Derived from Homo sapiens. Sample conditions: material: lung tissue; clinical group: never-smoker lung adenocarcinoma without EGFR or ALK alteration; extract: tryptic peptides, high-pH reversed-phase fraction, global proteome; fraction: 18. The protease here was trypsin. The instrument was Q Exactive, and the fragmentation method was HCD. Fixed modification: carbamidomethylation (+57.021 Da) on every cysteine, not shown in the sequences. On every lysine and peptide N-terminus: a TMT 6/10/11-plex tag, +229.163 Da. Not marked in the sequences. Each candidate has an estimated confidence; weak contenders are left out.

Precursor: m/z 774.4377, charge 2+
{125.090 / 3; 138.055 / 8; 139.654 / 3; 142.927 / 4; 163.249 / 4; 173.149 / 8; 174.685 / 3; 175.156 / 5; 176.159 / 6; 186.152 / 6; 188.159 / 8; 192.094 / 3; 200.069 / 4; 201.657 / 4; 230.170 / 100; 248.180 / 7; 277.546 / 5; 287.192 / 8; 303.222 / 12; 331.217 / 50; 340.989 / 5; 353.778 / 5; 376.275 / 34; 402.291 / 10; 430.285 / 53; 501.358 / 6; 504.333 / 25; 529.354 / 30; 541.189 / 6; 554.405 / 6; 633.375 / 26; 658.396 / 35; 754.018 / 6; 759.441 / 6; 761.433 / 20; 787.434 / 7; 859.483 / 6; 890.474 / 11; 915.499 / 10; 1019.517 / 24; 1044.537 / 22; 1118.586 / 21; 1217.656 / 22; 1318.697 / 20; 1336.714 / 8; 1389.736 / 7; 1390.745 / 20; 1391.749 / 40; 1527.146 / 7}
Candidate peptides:
  TVVEEQEQK - 0.99
Modifications: only the fixed ones; Calculated monoisotopic mass: 1546.8608 Da; Error: +0.0 ppm; Share of listed intensity explained: 70%; Bonds covered: 8 of 8; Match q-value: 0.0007; Protein: Plectin (PLEC, Q15149); Location: 3098-3106; Observed mass: 1546.861 Da; Cleavage: one end was not made by the enzyme
Identified fragments:
230.170	whole tag
303.222	a1+
331.217	b1+
376.275	y1+
402.291	a2+
430.285	b2+
501.358	a3+
504.333	y2+
529.354	b3+
633.375	y3+
658.396	b4+
759.441	a5+
761.433	y4+
787.434	b5+
890.474	y5+
915.499	b6+
1019.517	y6+
1044.537	b7+
1118.586	y7+
1217.656	y8+